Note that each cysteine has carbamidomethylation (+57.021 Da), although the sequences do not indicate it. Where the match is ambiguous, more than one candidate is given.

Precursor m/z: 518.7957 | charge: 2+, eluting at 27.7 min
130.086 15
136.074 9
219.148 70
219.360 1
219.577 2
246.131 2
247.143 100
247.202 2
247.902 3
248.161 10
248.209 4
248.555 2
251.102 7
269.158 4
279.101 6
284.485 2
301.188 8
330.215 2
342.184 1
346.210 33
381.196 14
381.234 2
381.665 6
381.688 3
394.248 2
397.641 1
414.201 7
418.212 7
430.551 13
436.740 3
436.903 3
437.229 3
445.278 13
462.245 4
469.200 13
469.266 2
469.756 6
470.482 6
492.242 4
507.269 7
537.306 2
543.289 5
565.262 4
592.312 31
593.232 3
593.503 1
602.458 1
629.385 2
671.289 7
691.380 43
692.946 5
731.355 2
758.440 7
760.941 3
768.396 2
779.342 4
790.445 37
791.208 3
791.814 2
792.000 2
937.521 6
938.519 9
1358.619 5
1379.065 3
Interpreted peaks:
mz,ion
248.16,y_2 +TK
592.31,y_6
691.38,y_7 +V
790.45,y_8 +V
937.52,y_9 +F
469.27,y_9^2
247.14,b_2 +VF
346.21,b_3 +V
445.28,b_4 +V
130.09,y_1-NH3
418.21,y_4-H2O
219.15,a_2
Likeliest peptide: VFVVGVGMTK
Reliability: 99%
Other possibilities: none in contention
Modifications: none
Formula: C48H81N11O12S
Precursor error: -1.8 ppm
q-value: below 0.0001
Precursor neutral mass: 1035.577 Da

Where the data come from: This sample is of Homo sapiens origin. Digestion: trypsin. The measurements were made on 6550 iFunnel Q-TOF LC/MS.